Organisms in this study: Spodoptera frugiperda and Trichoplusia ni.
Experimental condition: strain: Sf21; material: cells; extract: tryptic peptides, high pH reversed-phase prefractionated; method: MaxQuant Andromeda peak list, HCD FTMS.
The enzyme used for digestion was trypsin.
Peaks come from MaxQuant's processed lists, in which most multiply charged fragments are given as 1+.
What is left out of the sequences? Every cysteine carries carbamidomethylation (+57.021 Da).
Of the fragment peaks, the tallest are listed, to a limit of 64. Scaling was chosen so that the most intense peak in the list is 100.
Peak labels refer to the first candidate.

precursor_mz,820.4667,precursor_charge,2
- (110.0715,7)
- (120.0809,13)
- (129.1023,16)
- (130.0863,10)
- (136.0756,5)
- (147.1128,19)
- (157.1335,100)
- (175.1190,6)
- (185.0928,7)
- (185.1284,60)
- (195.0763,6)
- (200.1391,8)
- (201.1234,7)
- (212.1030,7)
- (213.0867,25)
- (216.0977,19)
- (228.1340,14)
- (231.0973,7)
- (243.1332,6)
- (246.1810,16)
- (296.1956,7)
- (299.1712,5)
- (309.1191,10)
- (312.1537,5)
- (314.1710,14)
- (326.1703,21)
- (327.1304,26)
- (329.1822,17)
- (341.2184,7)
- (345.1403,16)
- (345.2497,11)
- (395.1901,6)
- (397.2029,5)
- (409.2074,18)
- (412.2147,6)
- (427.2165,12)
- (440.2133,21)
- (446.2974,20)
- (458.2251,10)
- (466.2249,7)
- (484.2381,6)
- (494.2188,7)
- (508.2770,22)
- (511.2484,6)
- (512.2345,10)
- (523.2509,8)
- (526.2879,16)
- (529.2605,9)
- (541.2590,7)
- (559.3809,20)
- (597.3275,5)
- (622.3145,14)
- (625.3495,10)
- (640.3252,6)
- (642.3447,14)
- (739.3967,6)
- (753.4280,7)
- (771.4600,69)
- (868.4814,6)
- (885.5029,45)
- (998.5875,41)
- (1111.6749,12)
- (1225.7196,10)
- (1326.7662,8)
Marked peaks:
y1 +K: 147.1128
y2 +V: 246.1810
y3 +V: 345.2497
y4 +T: 446.2974
y5 +L: 559.3809
y7 +PD: 771.4600
y8 +N: 885.5029
y9 +L: 998.5875
y10 +L: 1111.6749
y11 +N: 1225.7196
y12 +T: 1326.7662
b2 +AI: 185.1284
b3 +E: 314.1710
b5 +TN: 529.2605
b6 +L: 642.3447
y1-H2O: 129.1023
y1-NH3: 130.0863
y8-NH3: 868.4814
b5-H2O: 511.2484
b5-NH3: 512.2345
a2: 157.1335
int(PD-CO): 185.0928
int(NL-CO): 200.1391
int(TV): 201.1234
int(NP): 212.1030
int(PD): 213.0867
int(TN): 216.0977
int(NL): 228.1340
int(ET): 231.0973
int(IE): 243.1332
int(PDL): 326.1703
int(NPD): 327.1304
int(TNL): 329.1822
int(NLL): 341.2184
int(ETN): 345.1403
int(PDLT): 427.2165
int(LNPD): 440.2133
int(IETN): 458.2251
int(PDLTV): 526.2879
Candidates:
- AIETNLLNPDLTVVK: very strong, 99%
Mods: none
Molecular formula: C73H126N18O24
Theoretical neutral mass: 1638.9192 Da
Matched intensity: 79%
Bonds covered: 12 of 14